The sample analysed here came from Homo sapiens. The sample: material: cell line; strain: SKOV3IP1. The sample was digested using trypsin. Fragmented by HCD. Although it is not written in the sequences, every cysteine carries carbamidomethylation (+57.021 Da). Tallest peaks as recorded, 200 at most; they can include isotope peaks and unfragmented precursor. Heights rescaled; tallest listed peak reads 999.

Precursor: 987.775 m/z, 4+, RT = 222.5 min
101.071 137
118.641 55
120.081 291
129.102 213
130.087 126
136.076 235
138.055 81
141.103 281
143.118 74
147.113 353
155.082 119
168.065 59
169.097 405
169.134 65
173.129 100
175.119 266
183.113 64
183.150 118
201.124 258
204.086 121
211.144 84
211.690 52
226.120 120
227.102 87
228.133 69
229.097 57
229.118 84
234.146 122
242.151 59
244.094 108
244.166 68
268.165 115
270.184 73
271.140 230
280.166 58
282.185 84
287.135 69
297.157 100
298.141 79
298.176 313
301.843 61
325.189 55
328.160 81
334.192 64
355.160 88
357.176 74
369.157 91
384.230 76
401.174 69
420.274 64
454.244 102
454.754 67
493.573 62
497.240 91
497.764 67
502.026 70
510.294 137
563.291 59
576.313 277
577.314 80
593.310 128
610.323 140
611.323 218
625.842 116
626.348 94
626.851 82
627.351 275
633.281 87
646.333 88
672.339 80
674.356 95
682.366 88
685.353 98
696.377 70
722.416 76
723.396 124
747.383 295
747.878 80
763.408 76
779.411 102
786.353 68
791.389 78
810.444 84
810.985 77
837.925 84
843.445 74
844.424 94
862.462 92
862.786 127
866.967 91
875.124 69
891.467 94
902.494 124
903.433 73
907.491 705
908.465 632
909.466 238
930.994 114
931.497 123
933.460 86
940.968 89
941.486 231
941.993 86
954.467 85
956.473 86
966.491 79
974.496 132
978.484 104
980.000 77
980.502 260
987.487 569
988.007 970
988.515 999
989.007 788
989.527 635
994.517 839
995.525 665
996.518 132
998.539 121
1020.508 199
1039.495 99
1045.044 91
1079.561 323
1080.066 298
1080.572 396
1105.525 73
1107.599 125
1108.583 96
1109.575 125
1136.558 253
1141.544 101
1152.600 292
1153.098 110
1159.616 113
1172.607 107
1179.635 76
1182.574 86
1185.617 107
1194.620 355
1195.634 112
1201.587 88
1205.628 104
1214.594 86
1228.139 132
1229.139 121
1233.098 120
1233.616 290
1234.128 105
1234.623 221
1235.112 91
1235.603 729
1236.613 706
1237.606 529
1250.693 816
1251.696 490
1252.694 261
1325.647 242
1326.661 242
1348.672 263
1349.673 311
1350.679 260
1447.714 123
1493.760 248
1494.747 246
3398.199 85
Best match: APPLTRPM(ox)SLAVPGLTGGAGPAEPLSPAMSISPQATYLSK
Confidence in the match: fairly high
PTMs: oxidation on M8
Formula: C175H287N45O54S2
Bonds covered: 18 of 39
Species: Homo sapiens
Residues whose order the peaks leave open: A1-P2, P3-A11, P13-G18, P21-E23, P24-S26, P27-A28, A35-T36, Y37-L38
Peak annotations:
- imm Q, 101.071
- y1-H2O, 129.102
- y1-NH3, 130.087
- imm Y, 136.076
- a2, 141.103
- y1, 147.113
- b2, 169.097
- int(AGP), 226.120
- y2, 234.146
- int(AVP), 268.165
- int(PLS-H2O), 280.166
- int(TGGA), 287.135
- int(PQA), 297.157
- int(PAE), 298.141
- int(PLS), 298.176
- int(GPAE), 355.160
- y8^2, 454.244
- y9^2, 497.764
- y4, 510.294
- b11^2, 576.313
- b12^2, 625.842
- b12^2+i, 626.348
- b12^2+2i, 626.851
- y6, 682.366
- y14^2, 747.383
- y7, 810.444
- b8-H2O, 862.462
- b18^2, 866.967
- b19^2, 902.494
- y8, 907.491
- b20^2, 930.994
- b20^2+i, 931.497
- y9, 994.517
- y9+i, 995.525
- b23^2, 1079.561
- b23^2+i, 1080.066
- b23^2+2i, 1080.572
- y10, 1107.599
- y22^2, 1108.583
- y11, 1194.620
- y11+i, 1195.634
- b26^2, 1228.139
- b12, 1250.693
- b12+i, 1251.696
- b12+2i, 1252.694
- y12, 1325.647
- y12+i, 1326.661
- y28^2, 1349.673
- y14, 1493.760